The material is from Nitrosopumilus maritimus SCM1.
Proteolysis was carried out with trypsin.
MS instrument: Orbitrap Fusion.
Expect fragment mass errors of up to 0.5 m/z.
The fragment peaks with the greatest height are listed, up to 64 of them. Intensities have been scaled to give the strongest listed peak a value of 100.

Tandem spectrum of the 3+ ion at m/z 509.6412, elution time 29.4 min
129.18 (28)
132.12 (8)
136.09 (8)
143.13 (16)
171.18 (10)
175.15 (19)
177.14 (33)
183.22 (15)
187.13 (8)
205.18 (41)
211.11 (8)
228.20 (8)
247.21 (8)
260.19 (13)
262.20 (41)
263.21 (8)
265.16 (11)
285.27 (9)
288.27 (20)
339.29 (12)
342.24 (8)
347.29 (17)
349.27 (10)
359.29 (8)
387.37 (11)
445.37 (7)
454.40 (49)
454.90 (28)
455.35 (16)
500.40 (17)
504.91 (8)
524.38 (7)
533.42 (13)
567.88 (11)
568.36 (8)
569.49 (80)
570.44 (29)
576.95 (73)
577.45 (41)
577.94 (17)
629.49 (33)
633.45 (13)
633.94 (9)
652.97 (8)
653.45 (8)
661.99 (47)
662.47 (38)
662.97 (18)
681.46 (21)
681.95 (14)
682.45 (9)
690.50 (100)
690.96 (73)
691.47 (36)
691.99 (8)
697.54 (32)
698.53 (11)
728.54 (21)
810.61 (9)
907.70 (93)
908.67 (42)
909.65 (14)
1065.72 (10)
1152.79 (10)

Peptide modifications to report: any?
No reportable modification.

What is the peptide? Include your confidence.
FGGLSGTPIKPIALR
Match probability: 99%

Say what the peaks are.
y1	175.15
a2	177.14
b2-H2O	187.13
b2	205.18
b3	262.20
y5^2+	285.27
y2	288.27
y3-NH3	342.24
a4	347.29
y6^2+	349.27
y8^2+ or y4-H2O	454.40
y9^2+	504.91
y10-H2O^2+	524.38
y10^2+	533.42
y11-H2O^2+	567.88
y5	569.49
y5 iso1	570.44
y11^2+	576.95
y12^2+	633.45
y13-H2O^2+	652.97
y13^2+	661.99
y14-H2O^2+	681.46
y14^2+	690.50
y6	697.54
y6 iso1	698.53
y7	810.61
y8	907.70
y8 iso1	908.67
y10	1065.72
y11	1152.79

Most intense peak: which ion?
For m/z 690.50, the assignment is y14^2+: the last 14 residues (GGLSGTPIKPIALR), charge 2+.